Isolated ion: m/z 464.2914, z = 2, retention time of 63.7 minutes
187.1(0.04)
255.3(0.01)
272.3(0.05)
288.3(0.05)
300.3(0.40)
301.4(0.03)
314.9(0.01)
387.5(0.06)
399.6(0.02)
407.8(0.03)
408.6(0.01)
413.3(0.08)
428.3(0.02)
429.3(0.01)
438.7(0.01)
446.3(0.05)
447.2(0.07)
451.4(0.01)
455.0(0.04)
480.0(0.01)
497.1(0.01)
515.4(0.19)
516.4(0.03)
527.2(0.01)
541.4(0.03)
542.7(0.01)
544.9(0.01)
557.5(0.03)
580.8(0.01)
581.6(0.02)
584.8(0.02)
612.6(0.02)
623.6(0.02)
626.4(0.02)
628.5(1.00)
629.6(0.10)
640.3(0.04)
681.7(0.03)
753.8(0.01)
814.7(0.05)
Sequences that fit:
1. LWLQVLR	99%
Modified residues: none; Molecular formula: C45H74N12O9; Calculated mass: 926.5702 Da; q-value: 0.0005; Protein match: BAI1-associated protein 3 (Baiap3, Q80TT2); Protein's organism: Mus musculus; Observed mass: 926.568 Da
Annotated peaks: 628.5 is y5, 300.3 is b2, 515.4 is y4, 629.6 is y5 isotope, 413.3 is b3, 387.5 is y3, 272.3 is a2, 814.7 is y6, 288.3 is y2, 407.8 is y6++, 541.4 is b4, 516.4 is y4 isotope

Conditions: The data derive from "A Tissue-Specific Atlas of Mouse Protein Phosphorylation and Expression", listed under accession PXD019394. Sample from Mus musculus. Experimental condition: run type: fraction series; material: brain; extract: whole proteome, in-gel tryptic digest; fraction: 4. The proteins were cleaved with trypsin. Instrument: LTQ Orbitrap; fragmentation: CID. Fragment masses are of low resolution, good to about 0.5 m/z.